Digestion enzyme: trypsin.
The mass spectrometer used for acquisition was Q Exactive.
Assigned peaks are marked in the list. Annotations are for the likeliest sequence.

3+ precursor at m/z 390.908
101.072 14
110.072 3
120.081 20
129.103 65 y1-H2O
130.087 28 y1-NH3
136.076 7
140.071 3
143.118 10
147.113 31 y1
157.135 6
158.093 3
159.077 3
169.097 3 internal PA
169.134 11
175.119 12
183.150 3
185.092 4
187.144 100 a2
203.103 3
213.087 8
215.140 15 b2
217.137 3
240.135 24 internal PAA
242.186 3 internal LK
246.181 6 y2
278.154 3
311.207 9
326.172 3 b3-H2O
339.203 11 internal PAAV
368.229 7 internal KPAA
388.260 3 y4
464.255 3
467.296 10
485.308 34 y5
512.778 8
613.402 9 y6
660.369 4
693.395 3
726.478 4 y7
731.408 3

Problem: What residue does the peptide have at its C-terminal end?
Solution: K, that is, lysine.

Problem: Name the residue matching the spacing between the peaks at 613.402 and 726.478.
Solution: The peaks are 113.076 apart, matching leucine or isoleucine (L/I) with residue mass 113.084.

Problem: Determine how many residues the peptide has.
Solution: 11 residues in total.

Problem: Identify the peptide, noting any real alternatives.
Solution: {"TIETLKPAAVK": "99%"}

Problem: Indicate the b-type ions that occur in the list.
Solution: b2.